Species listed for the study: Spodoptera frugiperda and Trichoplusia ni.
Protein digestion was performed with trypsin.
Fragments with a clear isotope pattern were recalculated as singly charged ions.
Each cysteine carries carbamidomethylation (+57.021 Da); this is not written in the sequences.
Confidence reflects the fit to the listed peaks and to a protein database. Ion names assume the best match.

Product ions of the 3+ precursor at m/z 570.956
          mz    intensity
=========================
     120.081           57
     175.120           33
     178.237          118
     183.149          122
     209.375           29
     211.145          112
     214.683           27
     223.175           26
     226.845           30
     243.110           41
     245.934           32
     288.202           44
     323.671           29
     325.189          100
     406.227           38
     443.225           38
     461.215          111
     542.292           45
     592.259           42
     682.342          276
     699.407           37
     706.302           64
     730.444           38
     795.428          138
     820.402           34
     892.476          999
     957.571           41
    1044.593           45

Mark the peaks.
y4 at 406.227 | y6 +FE at 682.342 | y7 +L at 795.428 | y8 +P at 892.476 | b4 at 461.215 | b5 +M at 592.259 | b6 +N at 706.302 | int(IP-CO) at 183.149 | int(IP) at 211.145 | int(NQ) at 243.110 | int(NIP) at 325.189 | Imm-F at 120.081

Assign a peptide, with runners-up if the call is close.
FANQMNIPLFETSAK - 0.99

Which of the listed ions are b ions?
b4, b5 and b6.

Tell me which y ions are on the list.
y4, y6, y7 and y8.